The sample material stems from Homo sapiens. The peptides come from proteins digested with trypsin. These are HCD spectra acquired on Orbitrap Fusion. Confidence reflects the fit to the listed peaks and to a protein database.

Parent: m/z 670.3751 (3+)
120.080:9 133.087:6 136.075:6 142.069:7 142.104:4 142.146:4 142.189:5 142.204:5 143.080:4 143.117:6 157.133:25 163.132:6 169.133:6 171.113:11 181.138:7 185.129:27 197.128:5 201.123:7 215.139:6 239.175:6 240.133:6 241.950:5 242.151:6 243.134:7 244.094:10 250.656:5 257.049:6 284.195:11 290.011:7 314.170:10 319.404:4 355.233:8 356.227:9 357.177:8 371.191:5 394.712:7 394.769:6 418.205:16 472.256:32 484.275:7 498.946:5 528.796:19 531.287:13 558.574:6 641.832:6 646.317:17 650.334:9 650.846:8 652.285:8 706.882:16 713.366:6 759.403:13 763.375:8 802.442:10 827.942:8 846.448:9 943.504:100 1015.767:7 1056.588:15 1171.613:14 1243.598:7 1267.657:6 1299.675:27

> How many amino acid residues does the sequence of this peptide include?
The peptide is 19 residues long.

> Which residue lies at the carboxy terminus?
Arginine, symbol R.

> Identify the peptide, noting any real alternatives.
IAVALEIGADLPSNHVIDR(+6.02)
Probability correct: 99%
Next best: none in contention

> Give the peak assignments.
181.138  y1
846.448  y7
943.504  y8
472.256  y8++
1056.588  y9
528.796  y9++
1171.613  y10
1299.675  y12
650.334  y12++
706.882  y13++
827.942  y15++
185.129  b2
284.195  b3
355.233  b4
641.832  y12-NH3++
157.133  a2
143.117  internal-AV-CO
171.113  internal-AV
215.139  internal-LE-CO
242.151  internal-AVA
243.134  internal-LE
244.094  internal-GAD
314.170  internal-ALE
357.177  internal-IGAD
371.191  internal-EIGA

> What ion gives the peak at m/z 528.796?
At m/z 528.796 the ion is y9++, which denotes the last 9 residues (LPSNHVIDR), charge 2+.

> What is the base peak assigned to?
At m/z 943.504 the ion is y8, which denotes the last 8 residues (PSNHVIDR), charge 1+.

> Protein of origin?
Protein arginine N-methyltransferase 5 (PRMT5, O14744), residues 202 to 220.

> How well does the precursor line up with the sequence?
Calculation gives m/z 670.3756, hence an error of -0.7 ppm.